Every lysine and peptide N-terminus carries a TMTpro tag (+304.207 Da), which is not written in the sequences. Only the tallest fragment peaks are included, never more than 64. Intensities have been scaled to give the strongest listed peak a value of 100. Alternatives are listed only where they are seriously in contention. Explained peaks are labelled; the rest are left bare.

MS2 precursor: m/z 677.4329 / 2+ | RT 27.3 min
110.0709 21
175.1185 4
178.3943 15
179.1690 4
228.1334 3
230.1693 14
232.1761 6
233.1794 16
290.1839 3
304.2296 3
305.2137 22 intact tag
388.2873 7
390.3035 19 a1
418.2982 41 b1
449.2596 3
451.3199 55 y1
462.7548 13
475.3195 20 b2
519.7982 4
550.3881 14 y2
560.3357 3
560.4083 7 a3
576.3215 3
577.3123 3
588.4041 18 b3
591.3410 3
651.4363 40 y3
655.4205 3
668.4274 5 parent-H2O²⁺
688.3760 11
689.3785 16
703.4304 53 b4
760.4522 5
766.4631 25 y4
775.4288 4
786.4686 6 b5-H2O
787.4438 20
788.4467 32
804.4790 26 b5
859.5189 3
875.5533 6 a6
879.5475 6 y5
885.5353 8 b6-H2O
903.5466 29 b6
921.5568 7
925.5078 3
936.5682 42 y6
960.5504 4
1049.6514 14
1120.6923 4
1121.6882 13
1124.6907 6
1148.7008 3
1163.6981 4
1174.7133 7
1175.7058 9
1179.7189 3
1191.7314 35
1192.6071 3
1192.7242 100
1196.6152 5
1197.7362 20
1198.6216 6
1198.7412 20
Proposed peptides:
- LGIDTVK (prob. 99%)
Elemental formula: C49[13C]14H110N10[15N]4O17; Calculated mass: 1352.8524 Da; Precursor error: -0.9 ppm; Intensity explained: 48%; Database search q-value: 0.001; Organism: Saccharomyces cerevisiae

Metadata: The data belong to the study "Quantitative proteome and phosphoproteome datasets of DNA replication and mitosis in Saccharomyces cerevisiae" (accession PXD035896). The origin of the sample is Saccharomyces cerevisiae. The study profiles proteome and phosphoproteome changes during S-phase progression and mitotic arrest in budding yeast. Triplicate cultures were synchronized in G1 with alpha factor and released into fresh medium (harvested at 30 and 40 min, early and late S-phase) or into nocodazole (harvested at 90 min, mitotic arrest). Samples were multiplexed with TMT isobaric tags. enzyme=trypsin. Ion dissociation was performed by HCD.